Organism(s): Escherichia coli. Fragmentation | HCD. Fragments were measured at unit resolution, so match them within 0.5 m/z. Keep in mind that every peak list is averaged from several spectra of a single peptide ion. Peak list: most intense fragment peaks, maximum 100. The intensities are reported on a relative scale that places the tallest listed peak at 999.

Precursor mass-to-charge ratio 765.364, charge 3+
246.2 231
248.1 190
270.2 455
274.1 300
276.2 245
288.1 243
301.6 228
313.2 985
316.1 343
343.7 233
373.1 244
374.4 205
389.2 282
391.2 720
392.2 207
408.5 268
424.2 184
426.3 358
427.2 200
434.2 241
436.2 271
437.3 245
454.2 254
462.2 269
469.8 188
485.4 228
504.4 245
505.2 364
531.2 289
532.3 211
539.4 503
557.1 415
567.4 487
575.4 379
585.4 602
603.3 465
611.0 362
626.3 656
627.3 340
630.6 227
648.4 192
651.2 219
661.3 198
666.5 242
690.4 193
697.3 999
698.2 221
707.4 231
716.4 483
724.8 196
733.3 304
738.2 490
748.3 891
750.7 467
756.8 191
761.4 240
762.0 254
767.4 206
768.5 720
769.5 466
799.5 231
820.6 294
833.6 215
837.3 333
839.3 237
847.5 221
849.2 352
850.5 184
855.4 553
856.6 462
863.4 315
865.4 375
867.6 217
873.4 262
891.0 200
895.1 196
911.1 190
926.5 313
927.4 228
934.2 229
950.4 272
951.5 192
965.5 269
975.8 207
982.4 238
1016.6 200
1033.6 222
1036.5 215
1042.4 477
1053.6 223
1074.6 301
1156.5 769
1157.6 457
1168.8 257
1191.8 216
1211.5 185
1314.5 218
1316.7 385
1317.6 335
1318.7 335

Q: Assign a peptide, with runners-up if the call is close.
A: EWSSLYVIC(cam)DDASAASLL(+6)C(cam)K [high, 99%]

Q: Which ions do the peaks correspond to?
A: 270.2 is y4(2+), 288.1 is a2, 316.1 is b2, 426.3 is y3, 462.2 is a4, 539.4 is y4, 603.3 is b5, 626.3 is y5, 697.3 is y6, 698.2 is y6 13C, 748.3 is b6-H2O, 768.5 is y7, 769.5 is y7 13C, 799.5 is b14(2+), 855.4 is y8, 865.4 is b7, 926.5 is y9, 927.4 is y9 13C, 1074.6 is b19(2+), 1156.5 is y11, 1157.6 is y11 13C, 1316.7 is y12, 1317.6 is y12 13C